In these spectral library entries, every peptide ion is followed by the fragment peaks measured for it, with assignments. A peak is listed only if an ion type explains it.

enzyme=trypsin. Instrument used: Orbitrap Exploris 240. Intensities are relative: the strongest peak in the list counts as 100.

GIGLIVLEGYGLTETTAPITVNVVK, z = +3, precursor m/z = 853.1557
(171.113,8) <b2>
(173.129,17) <y3++>
(228.134,18) <b3>
(284.197,9) <int. IGL>
(313.223,22) <a4>
(341.219,21) <b4>
(426.306,9) <a5>
(435.277,12) <y8++>
(454.303,14) <b5>
(553.370,12) <b6>
(558.365,7) <y5>
(624.371,12) <int. PITVNV>
(659.409,17) <y6>
(869.545,100) <y8>
(940.588,19) <y9>
(1041.630,13) <y10>
(1142.674,8) <y11>
Estimated confidence: very strong

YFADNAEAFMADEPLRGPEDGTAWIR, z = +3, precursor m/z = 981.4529
(159.092,19) <imm(W)>
(175.119,33) <y1>
(283.144,100) <a2>
(311.139,45) <b2>
(594.219,19) <b5-NH3>
(703.389,88) <y6>
(734.390,19) <y13++>
(734.892,27) <y13++ M+1>
(798.912,58) <y14++>
(799.414,67) <y14++ M+1>
(891.943,31) <y16++>
(957.464,29) <y17++>
(957.964,39) <y17++ M+1>
(1030.996,40) <y18++>
(1031.501,59) <y18++ M+1>
(1066.516,66) <y19++>
(1131.037,50) <y20++>
(1131.536,80) <y20++ M+1>
(1166.556,27) <y21++>
(1167.058,55) <y21++ M+1>
(1223.583,22) <y22++>
(1316.614,45) <y24++>
(1317.112,95) <y24++ M+1>
Estimated confidence: very strong